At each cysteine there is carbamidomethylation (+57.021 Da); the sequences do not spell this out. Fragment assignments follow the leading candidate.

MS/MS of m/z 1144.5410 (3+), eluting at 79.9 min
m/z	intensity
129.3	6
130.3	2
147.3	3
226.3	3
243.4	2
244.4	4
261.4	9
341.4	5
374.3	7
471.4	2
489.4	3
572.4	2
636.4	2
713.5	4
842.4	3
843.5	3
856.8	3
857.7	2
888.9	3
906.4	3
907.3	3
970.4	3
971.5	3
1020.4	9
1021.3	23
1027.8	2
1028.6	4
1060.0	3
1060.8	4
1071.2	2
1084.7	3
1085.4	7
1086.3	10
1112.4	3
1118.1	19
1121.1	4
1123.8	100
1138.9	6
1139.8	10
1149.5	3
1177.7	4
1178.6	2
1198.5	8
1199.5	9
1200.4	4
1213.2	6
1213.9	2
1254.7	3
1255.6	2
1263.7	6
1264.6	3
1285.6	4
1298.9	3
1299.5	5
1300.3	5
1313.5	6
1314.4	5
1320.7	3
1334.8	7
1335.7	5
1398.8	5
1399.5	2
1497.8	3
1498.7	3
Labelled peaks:
mz,ion
147.3,y_1 +K
261.4,y_2 +N
374.3,y_3 +L
489.4,y_4 +D
636.4,y_5 +M(+15.99)
1060.0,y_20^2
713.5,b_6
970.4,b_8 +QE
1198.5,b_10 +LD
1177.7,b_21^2
1213.2,b_22^2 +A
1299.5,b_24^2 +TA
1334.8,b_25^2 +A
1020.4,b_28^3 or b_17^2
Top hit: ARNELEQELDDLNDRLDEAGGATAAQM(+15.99)DLNK
P(correct): 0.98
Modifications: oxidation on M27
Formula: C138H227N43O57S
Theoretical neutral mass: 3430.5907 Da
Precursor error: +3.1 ppm
Cleavages seen: 13 of 30
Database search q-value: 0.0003
Order not shown by the fragments: A1-E6, Q7-E8, L9-D10, L12-G21, T23-A24

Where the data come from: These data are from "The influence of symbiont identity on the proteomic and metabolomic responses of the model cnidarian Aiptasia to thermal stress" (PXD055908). Source organism: Exaiptasia diaphana. Experimental condition: material: host tissue fraction (symbionts removed). The proteins were cleaved with trypsin. Acquisition: HCD on Orbitrap Fusion Lumos. Fragment tolerance: 0.5 m/z.